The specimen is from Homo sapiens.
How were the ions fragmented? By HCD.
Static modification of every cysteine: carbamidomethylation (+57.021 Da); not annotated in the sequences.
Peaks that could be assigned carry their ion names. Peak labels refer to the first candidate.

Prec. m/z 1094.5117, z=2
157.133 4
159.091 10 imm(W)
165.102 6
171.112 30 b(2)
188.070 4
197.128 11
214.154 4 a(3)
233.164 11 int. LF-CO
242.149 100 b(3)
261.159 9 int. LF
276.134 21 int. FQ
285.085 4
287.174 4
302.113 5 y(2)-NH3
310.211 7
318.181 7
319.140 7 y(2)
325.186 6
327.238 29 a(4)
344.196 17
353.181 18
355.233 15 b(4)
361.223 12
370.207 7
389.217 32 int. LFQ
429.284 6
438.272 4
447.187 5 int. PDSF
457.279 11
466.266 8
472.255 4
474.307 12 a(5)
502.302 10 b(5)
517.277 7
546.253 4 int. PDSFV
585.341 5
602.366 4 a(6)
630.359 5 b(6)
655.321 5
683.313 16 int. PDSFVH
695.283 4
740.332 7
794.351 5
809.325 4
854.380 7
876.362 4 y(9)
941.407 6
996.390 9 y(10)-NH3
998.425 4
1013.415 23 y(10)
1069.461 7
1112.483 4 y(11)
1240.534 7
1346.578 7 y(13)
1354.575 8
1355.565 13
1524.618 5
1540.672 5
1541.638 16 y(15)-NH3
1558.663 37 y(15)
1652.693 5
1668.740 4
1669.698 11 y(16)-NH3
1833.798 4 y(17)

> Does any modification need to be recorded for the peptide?
No modifications to list.

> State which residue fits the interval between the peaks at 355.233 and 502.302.
Between the peaks lies a gap of 147.069, matching phenylalanine (F), for which the residue mass is 147.068.

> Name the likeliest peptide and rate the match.
  LGALFQPDSFVHGNSGAGNNW: 0.99